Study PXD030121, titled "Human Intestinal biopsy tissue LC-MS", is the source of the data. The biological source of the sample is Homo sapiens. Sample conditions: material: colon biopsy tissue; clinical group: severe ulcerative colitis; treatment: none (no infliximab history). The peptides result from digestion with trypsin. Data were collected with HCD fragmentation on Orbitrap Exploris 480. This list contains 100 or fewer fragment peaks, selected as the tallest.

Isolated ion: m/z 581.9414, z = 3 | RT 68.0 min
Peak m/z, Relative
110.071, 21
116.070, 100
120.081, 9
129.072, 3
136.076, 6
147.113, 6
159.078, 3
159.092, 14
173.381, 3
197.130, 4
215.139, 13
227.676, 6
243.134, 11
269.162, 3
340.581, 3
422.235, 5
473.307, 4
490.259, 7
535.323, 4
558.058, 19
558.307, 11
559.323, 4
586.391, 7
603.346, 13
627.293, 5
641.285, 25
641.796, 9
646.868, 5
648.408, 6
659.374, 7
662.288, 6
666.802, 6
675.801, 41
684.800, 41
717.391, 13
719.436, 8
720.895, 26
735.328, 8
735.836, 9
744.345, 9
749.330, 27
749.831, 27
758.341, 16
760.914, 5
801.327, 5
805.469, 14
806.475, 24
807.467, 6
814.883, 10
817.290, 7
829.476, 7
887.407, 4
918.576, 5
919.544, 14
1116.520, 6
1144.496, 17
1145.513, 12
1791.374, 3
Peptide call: EDREGDDLTLHSFLP (confidence 90%)
Elemental formula: C75H114N20O28 | Precursor error: -5.0 ppm | Matched intensity: 50% | Protein: P-selectin glycoprotein ligand 1 (SELPLG, Q14242) | Taxon: Homo sapiens | Order not fixed by the main ion series: E1-D7, L8-L10
Fragment matches: y1 at 116.070; b7 at 817.290; b10 at 1144.496; b11^2 at 641.285; b12^2 at 684.800; b13^2 at 758.341; b14^2 at 814.883; b12-H2O^2 at 675.801; b13-H2O^2 at 749.330; b13-NH3^2 at 749.831; int(LT) at 215.139; H immonium at 110.071; F immonium at 120.081